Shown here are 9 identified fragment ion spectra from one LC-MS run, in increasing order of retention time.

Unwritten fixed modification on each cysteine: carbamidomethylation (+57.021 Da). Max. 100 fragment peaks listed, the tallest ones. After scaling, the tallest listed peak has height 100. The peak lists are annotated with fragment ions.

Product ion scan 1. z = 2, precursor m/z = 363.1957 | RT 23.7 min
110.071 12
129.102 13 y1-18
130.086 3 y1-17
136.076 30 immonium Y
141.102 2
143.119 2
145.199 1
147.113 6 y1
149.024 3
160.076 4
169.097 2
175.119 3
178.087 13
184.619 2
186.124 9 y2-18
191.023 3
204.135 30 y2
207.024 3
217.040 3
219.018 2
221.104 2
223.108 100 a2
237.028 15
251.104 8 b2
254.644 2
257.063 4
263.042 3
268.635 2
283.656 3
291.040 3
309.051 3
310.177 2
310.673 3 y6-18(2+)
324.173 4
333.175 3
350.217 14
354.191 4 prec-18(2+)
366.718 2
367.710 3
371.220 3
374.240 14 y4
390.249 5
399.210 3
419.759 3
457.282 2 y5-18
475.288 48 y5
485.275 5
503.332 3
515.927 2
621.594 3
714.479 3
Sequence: SYTGLGK
Estimated probability: 90%
Other candidates: none
Molecular formula: C32H52N8O11
Theoretical neutral mass: 724.3756 Da

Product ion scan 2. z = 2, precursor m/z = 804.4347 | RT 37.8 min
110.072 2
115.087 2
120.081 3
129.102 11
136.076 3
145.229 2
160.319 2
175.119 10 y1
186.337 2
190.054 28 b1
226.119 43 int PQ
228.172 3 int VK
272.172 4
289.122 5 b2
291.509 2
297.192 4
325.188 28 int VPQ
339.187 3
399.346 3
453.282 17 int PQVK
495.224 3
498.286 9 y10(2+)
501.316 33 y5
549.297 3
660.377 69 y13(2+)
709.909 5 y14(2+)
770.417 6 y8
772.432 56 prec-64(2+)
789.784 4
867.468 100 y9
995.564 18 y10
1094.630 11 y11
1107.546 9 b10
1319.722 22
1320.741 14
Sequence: [+42.0106]-M[+15.9949]VPQVKPGPDGGVLR
Estimated probability: 99%
Other candidates: none
Molecular formula: C70H118N20O21S
Theoretical neutral mass: 1606.8501 Da

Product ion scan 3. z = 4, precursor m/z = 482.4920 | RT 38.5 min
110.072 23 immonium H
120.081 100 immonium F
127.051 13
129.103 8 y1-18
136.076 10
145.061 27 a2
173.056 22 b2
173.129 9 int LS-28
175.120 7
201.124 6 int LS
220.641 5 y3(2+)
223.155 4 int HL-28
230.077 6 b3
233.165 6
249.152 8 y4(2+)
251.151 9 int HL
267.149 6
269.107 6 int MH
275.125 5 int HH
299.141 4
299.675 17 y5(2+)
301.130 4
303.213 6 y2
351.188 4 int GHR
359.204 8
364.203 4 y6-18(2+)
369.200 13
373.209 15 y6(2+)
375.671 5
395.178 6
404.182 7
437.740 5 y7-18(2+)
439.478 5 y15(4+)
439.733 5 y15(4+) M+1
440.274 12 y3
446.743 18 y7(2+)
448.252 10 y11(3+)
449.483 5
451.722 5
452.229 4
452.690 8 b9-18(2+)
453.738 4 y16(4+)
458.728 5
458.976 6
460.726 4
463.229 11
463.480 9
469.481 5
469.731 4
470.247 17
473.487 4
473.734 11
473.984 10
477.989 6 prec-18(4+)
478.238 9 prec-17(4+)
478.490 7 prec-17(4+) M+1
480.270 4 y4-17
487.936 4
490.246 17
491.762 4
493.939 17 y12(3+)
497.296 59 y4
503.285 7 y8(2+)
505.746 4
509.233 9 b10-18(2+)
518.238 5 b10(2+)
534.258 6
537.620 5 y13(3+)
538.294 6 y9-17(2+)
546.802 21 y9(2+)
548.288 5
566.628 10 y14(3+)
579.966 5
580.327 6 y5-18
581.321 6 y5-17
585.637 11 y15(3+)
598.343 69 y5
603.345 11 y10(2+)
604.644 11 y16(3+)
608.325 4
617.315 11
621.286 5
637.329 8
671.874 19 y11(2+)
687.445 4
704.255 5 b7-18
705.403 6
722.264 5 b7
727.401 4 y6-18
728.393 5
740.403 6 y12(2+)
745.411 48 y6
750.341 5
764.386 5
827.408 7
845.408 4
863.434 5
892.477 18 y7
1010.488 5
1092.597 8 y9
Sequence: N[+0.9840]GGSMHHLSLFFTGHRK
Estimated probability: 99%
Other candidates: none
Molecular formula: C85H127N27O23S
Theoretical neutral mass: 1925.9319 Da

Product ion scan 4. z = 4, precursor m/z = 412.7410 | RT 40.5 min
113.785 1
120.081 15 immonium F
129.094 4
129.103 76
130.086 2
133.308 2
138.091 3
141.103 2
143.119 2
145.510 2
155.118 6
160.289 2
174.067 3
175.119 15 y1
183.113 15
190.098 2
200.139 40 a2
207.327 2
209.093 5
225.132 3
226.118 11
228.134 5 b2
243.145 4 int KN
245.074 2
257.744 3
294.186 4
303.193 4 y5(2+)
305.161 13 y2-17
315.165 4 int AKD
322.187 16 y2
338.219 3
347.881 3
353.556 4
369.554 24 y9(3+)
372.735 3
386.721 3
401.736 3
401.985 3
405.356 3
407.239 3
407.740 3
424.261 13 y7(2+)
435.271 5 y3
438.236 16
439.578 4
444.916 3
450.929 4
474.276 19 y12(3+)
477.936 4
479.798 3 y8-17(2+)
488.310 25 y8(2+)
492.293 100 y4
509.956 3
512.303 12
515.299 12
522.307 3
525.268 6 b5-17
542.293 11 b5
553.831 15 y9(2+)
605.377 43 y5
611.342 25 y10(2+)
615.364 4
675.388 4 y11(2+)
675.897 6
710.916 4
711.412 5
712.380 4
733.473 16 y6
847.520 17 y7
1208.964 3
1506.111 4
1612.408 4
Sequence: NLAKDMKNKLGIFR
Estimated probability: 99%
Other candidates: none
Molecular formula: C73H126N22O19S
Theoretical neutral mass: 1646.9290 Da

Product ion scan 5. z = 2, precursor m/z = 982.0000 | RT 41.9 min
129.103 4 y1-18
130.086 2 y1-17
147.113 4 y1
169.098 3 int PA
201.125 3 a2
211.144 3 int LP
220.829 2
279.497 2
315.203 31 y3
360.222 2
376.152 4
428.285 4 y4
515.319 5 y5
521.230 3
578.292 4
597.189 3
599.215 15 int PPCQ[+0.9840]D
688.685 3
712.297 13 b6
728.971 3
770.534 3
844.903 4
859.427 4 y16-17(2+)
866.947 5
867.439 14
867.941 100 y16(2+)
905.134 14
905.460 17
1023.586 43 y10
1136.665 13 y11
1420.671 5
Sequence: DLPPCQ[+0.9840]DLPPSQVSLPAK
Estimated probability: 90%
Other candidates: none
Molecular formula: C86H139N21O29S
Theoretical neutral mass: 1961.9768 Da

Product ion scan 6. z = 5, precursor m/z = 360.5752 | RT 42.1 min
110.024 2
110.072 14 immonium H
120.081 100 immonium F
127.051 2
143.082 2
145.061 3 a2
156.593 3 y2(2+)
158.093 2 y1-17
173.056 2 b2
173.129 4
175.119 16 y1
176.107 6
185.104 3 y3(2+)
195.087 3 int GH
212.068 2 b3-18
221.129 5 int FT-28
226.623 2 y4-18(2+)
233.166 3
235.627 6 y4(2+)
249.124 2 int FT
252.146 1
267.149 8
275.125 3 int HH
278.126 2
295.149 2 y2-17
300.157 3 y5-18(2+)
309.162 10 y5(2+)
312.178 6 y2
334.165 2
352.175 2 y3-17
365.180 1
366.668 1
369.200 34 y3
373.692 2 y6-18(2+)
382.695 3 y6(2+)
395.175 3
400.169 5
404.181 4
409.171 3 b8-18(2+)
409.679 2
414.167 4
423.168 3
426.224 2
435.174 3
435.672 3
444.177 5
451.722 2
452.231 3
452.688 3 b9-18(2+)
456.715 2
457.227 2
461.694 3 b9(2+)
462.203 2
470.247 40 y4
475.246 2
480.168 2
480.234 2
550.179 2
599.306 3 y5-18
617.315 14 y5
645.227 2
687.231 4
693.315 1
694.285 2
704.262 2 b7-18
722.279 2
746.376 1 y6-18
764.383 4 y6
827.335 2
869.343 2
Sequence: N[+0.9840]GGSMHHLSLFFTGHR
Estimated probability: 99%
Other candidates: none
Molecular formula: C79H115N25O22S
Theoretical neutral mass: 1797.8369 Da

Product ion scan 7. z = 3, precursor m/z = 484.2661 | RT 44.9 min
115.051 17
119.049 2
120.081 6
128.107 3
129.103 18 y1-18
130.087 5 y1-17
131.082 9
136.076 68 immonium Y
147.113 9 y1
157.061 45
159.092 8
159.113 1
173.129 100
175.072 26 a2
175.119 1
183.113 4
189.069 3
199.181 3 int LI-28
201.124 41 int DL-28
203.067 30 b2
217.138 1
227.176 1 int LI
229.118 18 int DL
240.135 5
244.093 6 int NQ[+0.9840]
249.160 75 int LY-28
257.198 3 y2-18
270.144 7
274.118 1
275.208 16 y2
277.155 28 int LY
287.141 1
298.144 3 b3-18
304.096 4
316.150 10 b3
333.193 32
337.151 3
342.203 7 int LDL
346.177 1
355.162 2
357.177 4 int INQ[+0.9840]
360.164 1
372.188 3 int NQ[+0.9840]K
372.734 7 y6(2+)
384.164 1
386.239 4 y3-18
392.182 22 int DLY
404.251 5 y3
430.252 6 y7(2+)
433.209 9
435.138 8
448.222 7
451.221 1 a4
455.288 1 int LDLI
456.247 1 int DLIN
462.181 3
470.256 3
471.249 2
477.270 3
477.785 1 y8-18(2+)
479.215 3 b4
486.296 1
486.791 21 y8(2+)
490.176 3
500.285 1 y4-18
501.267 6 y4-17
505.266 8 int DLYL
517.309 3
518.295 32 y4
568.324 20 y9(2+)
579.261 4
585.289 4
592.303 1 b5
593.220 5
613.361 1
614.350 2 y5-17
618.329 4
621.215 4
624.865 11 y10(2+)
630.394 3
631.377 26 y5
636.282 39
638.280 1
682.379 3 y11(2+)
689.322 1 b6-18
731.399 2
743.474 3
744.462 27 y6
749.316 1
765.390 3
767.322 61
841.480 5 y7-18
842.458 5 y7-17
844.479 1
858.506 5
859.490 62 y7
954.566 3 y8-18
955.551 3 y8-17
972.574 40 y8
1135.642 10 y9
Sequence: SDLYLDLINQ[+0.9840]KK
Estimated probability: 98%
Other candidates: none
Molecular formula: C65H107N15O22
Theoretical neutral mass: 1449.7715 Da

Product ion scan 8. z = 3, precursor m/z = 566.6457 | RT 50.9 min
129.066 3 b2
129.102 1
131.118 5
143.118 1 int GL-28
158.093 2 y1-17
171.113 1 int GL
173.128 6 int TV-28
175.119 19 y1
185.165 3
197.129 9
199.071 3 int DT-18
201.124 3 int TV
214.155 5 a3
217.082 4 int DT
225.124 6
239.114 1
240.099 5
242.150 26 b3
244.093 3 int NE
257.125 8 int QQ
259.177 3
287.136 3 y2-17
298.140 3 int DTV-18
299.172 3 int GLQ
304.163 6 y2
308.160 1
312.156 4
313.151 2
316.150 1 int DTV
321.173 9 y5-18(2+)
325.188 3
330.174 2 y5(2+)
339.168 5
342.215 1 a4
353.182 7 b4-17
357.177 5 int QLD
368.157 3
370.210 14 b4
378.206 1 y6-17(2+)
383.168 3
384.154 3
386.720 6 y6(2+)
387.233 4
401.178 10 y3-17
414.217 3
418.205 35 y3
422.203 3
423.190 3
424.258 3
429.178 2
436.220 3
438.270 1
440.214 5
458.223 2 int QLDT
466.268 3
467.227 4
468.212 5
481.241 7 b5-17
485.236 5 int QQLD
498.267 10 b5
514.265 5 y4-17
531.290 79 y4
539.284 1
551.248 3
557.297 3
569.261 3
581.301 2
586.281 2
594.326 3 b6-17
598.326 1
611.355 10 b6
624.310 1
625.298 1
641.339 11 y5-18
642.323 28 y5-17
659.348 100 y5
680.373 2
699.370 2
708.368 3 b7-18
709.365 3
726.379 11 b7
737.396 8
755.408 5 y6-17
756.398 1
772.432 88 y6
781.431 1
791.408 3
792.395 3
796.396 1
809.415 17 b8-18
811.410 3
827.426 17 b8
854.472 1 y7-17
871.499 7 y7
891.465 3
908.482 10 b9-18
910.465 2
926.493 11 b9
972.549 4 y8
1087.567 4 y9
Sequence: AGLQQLDTVLQLNER
Estimated probability: 99%
Other candidates: none
Molecular formula: C72H124N22O25
Theoretical neutral mass: 1696.9108 Da

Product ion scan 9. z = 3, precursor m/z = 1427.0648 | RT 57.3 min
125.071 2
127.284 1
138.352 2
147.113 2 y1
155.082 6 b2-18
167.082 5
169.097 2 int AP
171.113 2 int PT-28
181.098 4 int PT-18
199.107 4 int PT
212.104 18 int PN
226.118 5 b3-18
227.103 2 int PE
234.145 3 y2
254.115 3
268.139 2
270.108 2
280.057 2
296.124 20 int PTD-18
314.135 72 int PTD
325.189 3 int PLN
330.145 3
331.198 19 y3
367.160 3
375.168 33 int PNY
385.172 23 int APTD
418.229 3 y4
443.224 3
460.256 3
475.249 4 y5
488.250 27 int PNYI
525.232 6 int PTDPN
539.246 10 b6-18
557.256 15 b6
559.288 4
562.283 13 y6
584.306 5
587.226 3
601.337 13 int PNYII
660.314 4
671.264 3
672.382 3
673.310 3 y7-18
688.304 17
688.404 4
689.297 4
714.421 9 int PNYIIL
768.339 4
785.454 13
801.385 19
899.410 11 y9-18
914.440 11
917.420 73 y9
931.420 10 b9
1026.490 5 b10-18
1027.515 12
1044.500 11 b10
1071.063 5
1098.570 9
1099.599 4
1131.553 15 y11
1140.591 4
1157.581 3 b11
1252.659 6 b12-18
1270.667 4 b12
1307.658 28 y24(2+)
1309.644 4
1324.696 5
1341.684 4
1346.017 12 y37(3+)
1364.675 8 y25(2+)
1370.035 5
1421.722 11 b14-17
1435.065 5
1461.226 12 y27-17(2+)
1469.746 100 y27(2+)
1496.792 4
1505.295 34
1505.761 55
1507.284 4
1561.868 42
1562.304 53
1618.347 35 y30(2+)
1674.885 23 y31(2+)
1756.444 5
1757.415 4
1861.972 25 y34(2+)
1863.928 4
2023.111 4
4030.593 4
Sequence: ATAPTDPNYIILAPLNPGSQLLRPVYQEDTIPEESGSPSK
Estimated probability: 90%
Other candidates: none
Molecular formula: C190H300N48O64
Theoretical neutral mass: 4278.1696 Da

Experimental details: The sample was sourced from Homo sapiens. The digesting enzyme was trypsin. For these spectra the fragmentation method was HCD.